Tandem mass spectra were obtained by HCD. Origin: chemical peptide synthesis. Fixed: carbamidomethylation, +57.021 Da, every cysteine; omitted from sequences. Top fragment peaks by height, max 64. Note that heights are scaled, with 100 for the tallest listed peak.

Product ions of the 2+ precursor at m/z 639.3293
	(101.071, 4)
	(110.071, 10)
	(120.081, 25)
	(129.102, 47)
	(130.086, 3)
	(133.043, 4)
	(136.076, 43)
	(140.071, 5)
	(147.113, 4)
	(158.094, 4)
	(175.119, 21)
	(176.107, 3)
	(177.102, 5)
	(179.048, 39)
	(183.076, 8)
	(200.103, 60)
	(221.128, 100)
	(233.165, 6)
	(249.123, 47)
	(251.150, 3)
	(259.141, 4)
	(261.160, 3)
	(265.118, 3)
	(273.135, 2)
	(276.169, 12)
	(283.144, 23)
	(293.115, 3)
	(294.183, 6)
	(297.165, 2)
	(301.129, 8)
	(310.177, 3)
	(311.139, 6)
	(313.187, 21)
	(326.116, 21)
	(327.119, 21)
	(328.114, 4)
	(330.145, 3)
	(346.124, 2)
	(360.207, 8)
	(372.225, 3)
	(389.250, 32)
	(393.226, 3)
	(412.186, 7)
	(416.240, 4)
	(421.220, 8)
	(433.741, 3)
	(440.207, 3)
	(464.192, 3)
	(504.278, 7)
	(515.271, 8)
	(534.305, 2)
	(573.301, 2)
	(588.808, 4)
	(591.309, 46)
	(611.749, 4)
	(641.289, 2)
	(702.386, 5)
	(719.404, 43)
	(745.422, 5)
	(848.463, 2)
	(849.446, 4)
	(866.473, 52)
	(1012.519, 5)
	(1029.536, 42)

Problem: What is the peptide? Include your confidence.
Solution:
1. TFYFKSDLTR: very high, 99%

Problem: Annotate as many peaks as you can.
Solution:
221.128: a2
866.473: y7
249.123: b2
591.309: y5
136.076: Imm-Y
719.404: y6
1029.536: y8
389.250: y3
120.081: Imm-F
283.144: int(FY-CO)
175.119: y1
276.169: y2
515.271: y8++
360.207: y6++
412.186: b3
504.278: y4
311.139: int(FY)
1012.519: y8-NH3
849.446: y7-NH3
158.094: y1-NH3
259.141: y2-NH3
588.808: y9++
433.741: y7++
372.225: y3-NH3
848.463: y7-H2O
573.301: y5-H2O

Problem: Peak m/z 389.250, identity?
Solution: Peak at m/z 389.250, assigned y3: the last 3 residues (LTR), charge 1+.